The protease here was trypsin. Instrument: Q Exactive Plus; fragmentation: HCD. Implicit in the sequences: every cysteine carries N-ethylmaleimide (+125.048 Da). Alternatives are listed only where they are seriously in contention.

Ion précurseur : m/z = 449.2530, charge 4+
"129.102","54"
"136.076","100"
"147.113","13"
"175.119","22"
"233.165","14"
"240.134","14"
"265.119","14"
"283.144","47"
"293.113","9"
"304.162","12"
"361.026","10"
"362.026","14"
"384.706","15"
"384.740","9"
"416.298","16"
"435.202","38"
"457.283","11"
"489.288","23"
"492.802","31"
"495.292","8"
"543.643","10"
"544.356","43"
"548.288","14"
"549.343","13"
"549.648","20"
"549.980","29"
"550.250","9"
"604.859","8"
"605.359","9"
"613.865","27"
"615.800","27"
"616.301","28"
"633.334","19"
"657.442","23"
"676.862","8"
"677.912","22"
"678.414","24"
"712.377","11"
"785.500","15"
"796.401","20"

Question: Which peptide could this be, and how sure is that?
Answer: FYEKEIAQQLQLRK
Probability correct: 99%

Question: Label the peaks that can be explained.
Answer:
129.10 y1-H2O
136.08 imm(Y)
147.11 y1
265.12 int YE-CO
283.14 a2
293.11 int YE
384.74 y6-NH3^2+
416.30 y3
457.28 y7^2+
492.80 y8^2+
495.29 y12^3+
544.36 y4
549.34 y9^2+
549.65 y13^3+
549.98 y13^3+ isotope
550.25 int YEKE
604.86 y10-H2O^2+
605.36 y10-H2O^2+ isotope
613.87 y10^2+
657.44 y5
677.91 y11^2+
678.41 y11^2+ isotope
785.50 y6

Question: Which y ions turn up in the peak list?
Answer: y1, y3, y4, y5, y6, y7, y8, y9, y10, y11, y12 and y13.

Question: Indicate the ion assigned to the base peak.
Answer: m/z: 136.076 | Ion: imm(Y) | Description: the immonium ion of tyrosine

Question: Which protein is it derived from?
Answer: procollagen-proline 4-dioxygenase (PH4alphaEFB, Q9VA69), residues 256 to 269.